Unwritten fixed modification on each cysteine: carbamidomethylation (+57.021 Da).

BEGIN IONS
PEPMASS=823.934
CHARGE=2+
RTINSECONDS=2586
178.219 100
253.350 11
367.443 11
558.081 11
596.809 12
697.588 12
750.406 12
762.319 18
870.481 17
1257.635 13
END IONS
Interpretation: FK(gg)TSAQHALTSVSR [tentative]
Peak annotations:
| m/z | ion |
|---|---|
| 750.41 | y13++ |
| 870.48 | y8 |
| 1257.64 | y12 |

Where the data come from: Taxonomy: Homo sapiens. Conditions of this sample: strain: HEK293T; material: cells; genotype: mysterin RING finger and RZ finger mutant (H4014N/H4509A) overexpression; extract: K-ε-GG ubiquitin remnant peptide enrichment. Enzymatic digestion was performed using trypsin. Precursors were fragmented using HCD; instrument: Orbitrap Fusion Lumos.